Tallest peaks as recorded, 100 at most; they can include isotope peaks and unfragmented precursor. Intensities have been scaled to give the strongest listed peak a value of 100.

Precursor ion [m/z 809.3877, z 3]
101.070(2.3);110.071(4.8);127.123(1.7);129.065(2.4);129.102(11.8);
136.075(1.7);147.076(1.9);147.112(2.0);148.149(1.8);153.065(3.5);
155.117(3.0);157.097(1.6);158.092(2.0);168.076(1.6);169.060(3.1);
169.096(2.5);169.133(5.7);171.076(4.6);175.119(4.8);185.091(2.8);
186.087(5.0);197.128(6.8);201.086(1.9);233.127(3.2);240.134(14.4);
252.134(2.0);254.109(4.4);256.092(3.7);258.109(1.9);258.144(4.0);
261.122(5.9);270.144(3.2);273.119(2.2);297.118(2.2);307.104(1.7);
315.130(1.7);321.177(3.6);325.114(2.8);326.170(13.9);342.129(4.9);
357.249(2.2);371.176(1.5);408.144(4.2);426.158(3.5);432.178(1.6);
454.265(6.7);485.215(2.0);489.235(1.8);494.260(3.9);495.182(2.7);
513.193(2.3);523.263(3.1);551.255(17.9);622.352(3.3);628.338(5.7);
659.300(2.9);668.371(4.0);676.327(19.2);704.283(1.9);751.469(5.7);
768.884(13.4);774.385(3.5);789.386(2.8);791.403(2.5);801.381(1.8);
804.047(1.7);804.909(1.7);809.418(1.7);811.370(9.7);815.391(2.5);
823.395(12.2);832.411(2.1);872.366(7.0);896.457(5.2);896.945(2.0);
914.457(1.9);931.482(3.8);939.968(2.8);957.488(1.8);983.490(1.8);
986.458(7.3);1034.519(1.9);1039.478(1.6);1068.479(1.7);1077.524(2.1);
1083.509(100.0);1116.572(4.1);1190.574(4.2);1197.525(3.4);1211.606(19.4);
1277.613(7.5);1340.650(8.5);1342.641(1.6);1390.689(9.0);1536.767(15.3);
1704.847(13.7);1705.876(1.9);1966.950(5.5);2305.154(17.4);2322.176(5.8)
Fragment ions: 175.119 is y1, 676.327 is y5, 823.395 is y6, 986.458 is y7, 1083.509 is y8, 1211.606 is y9, 1340.650 is y10, 1536.767 is y12, 768.884 is y12(2+), 1704.847 is y14, 896.457 is y15(2+), 939.968 is y16(2+), 983.490 is y17(2+), 1077.524 is y19(2+), 186.087 is b2, 273.119 is b3, 659.300 is y5-17, 485.215 is y7-17(2+), 168.076 is b2-18, 169.060 is b2-17, 256.092 is b3-17, 704.283 is b8-18, 872.366 is b10-18, 1197.525 is b13-18, 101.070 is a1, 158.092 is a2, 157.097 is internal SP-28, 169.096 is internal PA, 169.133 is internal PV-28, 185.091 is internal SP, 197.128 is internal PV, 233.127 is internal PY-28, 240.134 is internal EK-18, 258.144 is internal EK, 261.122 is internal PY, 326.170 is internal PVE, 371.176 is internal PIC[Carbamidomethyl], 454.265 is internal PVEK, 494.260 is internal PAPVE, 622.352 is internal PAPVEK, 136.075 is imm. Y
Candidates, best first: {"QGSSTSSSPAPVEKPYFPIC[Carbamidomethyl]MR": 0.99}
Modified residues: carbamidomethylation on C20; Elemental formula: C105H164N28O34S2; Calculated mass: 2425.1406 Da; Mass error: +0.3 ppm; Explained intensity: 60%; Bond coverage: 14 of 21; Neutral mass: 2425.141 Da

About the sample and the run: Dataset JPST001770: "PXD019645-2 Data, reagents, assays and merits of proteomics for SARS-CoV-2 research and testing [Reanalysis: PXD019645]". Digestion of the proteins employed trypsin. Run on Orbitrap Fusion Lumos.